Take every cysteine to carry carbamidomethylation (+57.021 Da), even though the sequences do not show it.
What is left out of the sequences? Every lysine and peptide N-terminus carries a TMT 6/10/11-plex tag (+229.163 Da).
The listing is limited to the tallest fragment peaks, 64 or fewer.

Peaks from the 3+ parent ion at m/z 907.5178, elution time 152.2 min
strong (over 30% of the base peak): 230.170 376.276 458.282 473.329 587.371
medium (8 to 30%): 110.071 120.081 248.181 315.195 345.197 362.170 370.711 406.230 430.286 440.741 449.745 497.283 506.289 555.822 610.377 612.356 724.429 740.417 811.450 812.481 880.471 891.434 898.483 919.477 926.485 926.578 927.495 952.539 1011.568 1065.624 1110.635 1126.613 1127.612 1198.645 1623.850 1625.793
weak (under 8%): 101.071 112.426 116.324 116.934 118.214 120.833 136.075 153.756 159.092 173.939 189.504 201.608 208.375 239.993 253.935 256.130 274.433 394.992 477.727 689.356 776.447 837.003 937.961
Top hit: DIPGQASLVFDVALLDLHNPK
Estimated confidence: 99%
Mods: only the fixed ones; Molecular formula: C119[13C]8H204N28[15N]2O35; Calculated monoisotopic mass: 2719.5314 Da; Mass error: +0.0 ppm; Share of listed intensity explained: 57%; Cleavages seen: 14 of 20; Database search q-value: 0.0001; From protein: peptidylprolyl isomerase (FKBP9, A0ABI7WEB9); Residues: 297-317; Precursor neutral mass: 2719.532 Da; Residues whose order the peaks leave open: P3-G4, F10-L14, D16-L17
Matched peaks: 101.071: Imm-Q, 110.071: Imm-H, 120.081: Imm-F, 230.170: intact tag, 345.197: b1, 362.170: int(VFD), 376.276: y1, 430.286: a2, 458.282: b2, 473.329: y2, 587.371: y3, 612.356: b4, 724.429: y4, 740.417: b5, 811.450: b6, 880.471: b7-18, 898.483: b7, 952.539: y6, 1011.568: b8, 1065.624: y7, 1110.635: b9

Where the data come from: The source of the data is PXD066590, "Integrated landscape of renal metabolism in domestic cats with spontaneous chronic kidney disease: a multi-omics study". The sample was obtained from Felis catus. Experimental condition: material: kidney medulla. Proteins were proteolysed with trypsin. Acquisition instrument: Orbitrap Fusion Lumos.